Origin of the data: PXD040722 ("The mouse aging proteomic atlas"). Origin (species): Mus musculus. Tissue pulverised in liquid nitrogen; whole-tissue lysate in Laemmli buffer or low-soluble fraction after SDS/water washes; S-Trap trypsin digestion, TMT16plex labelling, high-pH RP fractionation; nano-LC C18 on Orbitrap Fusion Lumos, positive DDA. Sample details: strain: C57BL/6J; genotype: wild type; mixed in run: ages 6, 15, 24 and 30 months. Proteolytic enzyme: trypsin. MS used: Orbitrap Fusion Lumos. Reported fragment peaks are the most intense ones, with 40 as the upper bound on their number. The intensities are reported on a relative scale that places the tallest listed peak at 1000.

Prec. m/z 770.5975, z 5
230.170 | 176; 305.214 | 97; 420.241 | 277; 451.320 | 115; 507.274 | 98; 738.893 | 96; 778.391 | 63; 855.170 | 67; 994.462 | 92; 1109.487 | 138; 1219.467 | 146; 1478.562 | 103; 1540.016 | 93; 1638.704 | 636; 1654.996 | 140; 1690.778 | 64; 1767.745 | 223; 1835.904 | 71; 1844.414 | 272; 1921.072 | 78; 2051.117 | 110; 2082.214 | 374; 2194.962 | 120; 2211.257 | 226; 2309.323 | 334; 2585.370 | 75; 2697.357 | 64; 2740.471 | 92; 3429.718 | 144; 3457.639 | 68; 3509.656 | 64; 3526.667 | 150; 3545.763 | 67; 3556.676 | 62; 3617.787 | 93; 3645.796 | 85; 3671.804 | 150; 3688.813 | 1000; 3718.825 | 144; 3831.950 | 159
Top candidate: (+304.21)-DSPSSSEDREEDEPSSRPVTSQTASK(+304.21)K(+304.21)
Reliability: 0.90
Competing matches: n/a
Formula: C140[13C]21H265N39[15N]6O62
Calculated monoisotopic mass: 3847.9493 Da
Share of listed intensity explained: 43%
Neutral mass: 3847.951 Da
What each peak is: [(305.214, "tag ion"), (420.241, "b1"), (451.320, "y1"), (507.274, "b2"), (778.391, "b5"), (994.462, "b7"), (1109.487, "b8"), (1638.704, "b12"), (1654.996, "y10"), (1767.745, "b13"), (2082.214, "y14"), (2194.962, "b17"), (2211.257, "y15"), (2740.471, "y19"), (3429.718, "y26")]